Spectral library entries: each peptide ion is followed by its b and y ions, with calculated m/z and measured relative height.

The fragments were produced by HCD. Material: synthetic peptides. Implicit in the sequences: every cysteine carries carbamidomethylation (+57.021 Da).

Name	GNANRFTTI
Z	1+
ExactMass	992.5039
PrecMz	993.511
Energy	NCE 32
Product m/z	I (%)	label
172.072	10	b2
243.109	27	b3
357.152	24	b4
513.253	100	b5
637.367	22	y5
660.321	28	b6
751.410	14	y6
761.369	25	b7
862.417	45	b8
//

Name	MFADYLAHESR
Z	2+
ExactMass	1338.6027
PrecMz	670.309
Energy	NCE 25
Product m/z	I (%)	label
175.119	11	y1
262.151	29	y2
279.116	59	b2
350.153	24	b3
391.194	19	y3
438.222	8	y7++
465.180	29	b4
495.736	19	y8++
528.253	55	y4
531.254	74	y9++
599.290	85	y5
604.788	48	y10++
628.244	14	b5
712.374	58	y6
741.328	14	b6
812.365	8	b7
875.437	49	y7
949.424	10	b8
990.464	56	y8
1061.501	100	y9
1078.466	17	b9
1208.569	17	y10
//

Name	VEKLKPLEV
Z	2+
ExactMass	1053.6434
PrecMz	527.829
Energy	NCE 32
Product m/z	I (%)	label
118.086	35	y1
229.118	78	b2
247.129	13	y2
357.213	13	b3
360.213	5	y3
404.768	7	b7++
457.266	100	y4
469.289	28	b8++
470.297	32	b4
478.295	32	y8++
585.361	30	y5
598.392	28	b5
695.445	5	b6
698.445	23	y6
808.529	19	b7
937.572	16	b8
955.582	3	y8
//

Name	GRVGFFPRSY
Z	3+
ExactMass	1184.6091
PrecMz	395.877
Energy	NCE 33
Product m/z	I (%)	label
182.081	2	y1
214.130	4	b2
261.637	7	y4++
269.113	2	y2
313.198	3	b3
370.220	10	b4
425.214	7	y3
517.288	41	b5
522.267	100	y4
664.357	2	b6
669.336	5	y5
//

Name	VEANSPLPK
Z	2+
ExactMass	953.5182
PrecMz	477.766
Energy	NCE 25
Product m/z	I (%)	label
147.113	2	y1
229.118	53	b2
244.166	17	y2
300.155	5	b3
414.198	1	b4
428.232	2	y8++
454.302	6	y4
541.334	7	y5
655.377	15	y6
711.367	2	b7
726.414	100	y7
855.457	28	y8
//

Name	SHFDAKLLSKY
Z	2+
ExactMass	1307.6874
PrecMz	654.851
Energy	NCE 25
Product m/z	I (%)	label
182.081	12	y1
225.098	84	b2
310.176	21	y2
372.167	21	b3
397.208	16	y3
487.194	11	b4
500.267	2	b9++
510.292	5	y4
558.231	4	b5
564.314	100	b10++
611.335	15	y10++
623.376	3	y5
686.326	6	b6
751.471	4	y6
799.410	8	b7
822.508	9	y7
912.494	20	b8
937.535	20	y8
999.526	13	b9
1084.604	62	y9
//

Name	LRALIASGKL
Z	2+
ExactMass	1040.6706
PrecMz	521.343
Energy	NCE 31
Product m/z	I (%)	label
132.102	5	y1
260.197	18	y2
270.192	4	b2
317.218	12	y3
319.721	1	b6++
341.230	2	b3
404.250	11	y4
454.314	9	b4
455.795	13	b9++
464.801	64	y9++
475.287	8	y5
567.398	31	b5
588.372	2	y6
638.435	45	b6
725.467	47	b7
772.493	4	y8
782.488	100	b8
910.583	8	b9
//